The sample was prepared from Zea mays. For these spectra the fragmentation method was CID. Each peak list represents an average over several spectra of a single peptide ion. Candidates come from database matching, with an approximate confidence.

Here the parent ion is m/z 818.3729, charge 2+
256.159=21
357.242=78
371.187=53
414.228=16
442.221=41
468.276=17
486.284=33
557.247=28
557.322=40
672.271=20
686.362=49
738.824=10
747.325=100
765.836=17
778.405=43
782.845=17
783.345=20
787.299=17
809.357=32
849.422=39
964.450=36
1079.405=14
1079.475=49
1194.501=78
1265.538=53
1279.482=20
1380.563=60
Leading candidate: AALDADDDYEAEPLK - 99%
Modified residues: none; Calculated monoisotopic mass: 1634.7312 Da; Explained intensity: 93%; Backbone bonds with an ion: 12 of 14; Residues whose order the peaks leave open: P13-K15
Peaks accounted for: y3 (357.242) | y4 (486.284) | y5 (557.322) | y6 (686.362) | y7 (849.422) | y8 (964.450) | y9 (1079.475) | y10 (1194.501) | y11 (1265.538) | y12 (1380.563) | y13^2+ (747.325) | y14^2+ (782.845) | b3 (256.159) | b4 (371.187) | b5 (442.221) | b6 (557.247) | b7 (672.271) | b8 (787.299) | b10 (1079.405) | b12 (1279.482) | y4-H2O (468.276) | a5 (414.228) | precursor-H2O^2+ (809.357) | y14^2+ isotope (783.345)